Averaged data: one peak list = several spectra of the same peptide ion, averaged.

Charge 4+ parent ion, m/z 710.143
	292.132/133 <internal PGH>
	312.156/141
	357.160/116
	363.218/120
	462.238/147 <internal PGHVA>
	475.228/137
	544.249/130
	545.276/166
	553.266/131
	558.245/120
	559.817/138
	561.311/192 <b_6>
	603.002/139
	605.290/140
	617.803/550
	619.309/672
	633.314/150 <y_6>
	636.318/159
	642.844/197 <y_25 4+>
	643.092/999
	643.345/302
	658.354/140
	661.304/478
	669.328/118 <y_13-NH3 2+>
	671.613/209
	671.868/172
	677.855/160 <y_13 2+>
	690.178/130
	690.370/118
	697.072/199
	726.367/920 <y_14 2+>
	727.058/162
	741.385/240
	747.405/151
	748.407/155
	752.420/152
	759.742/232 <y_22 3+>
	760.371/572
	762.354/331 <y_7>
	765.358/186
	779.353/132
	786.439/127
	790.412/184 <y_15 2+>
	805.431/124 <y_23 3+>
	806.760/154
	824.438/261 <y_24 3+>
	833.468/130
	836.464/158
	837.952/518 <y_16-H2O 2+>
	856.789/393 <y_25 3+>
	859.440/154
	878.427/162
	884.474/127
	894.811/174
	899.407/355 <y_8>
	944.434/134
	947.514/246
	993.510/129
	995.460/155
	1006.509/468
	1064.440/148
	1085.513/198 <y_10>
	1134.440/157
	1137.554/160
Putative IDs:
1. GVLPGHVATIAELKPGVLSVHEGNDVTK (90%)
Mods: none
Molecular formula: C126H209N35O39
Calculated monoisotopic mass: 2836.5447 Da
Residues the ladder does not order: G1-L3, V7-L13, G16-L18, S19-V20, G23-K28

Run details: The sample was sourced from Zea mays. Precursors were fragmented using CID.